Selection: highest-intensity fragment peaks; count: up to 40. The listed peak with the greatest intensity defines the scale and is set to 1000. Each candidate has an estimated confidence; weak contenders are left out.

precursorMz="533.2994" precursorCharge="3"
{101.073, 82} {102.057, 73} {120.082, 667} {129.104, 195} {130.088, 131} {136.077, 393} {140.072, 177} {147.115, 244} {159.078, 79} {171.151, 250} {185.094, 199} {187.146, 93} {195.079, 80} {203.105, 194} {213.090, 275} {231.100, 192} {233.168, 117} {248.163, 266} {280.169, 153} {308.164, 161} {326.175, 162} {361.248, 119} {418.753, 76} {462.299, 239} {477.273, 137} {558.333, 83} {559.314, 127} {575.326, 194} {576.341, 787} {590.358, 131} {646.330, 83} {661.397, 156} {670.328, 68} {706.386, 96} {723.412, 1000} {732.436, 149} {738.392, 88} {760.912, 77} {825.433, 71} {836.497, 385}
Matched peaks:
y1+ +K 147.115
y5+ 477.273
y6+ +L 590.358
y7+ +A 661.397
y8+ +A 732.436
b5+ 575.326
b6+ +Y 738.392
y1-H2O+ 129.104
y1-NH3+ 130.088
Imm-Q 101.073
Imm-F 120.082
Imm-Y 136.077
Peptide: KAFDIYQAALSSGVK
Est. probability: 0.99
Competing matches: nothing close
Mods: none
Molecular formula: C73H116N18O22
Calculated monoisotopic mass: 1596.8512 Da
Precursor error: +15.8 ppm
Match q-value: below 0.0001
Taxon: Leuconostoc gelidum
Another precursor seems to contribute: ETLFNTLTK (2+), giving b2+ 231.100, y2+ 248.163, y3+ 361.248, y4+ 462.299, y5+ 576.341, y6+ 723.412, y7+ 836.497

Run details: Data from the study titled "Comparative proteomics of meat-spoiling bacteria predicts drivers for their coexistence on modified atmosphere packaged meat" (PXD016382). Peptides were generated by digestion with trypsin. MS2 spectra: HCD, acquired on Q Exactive HF-X.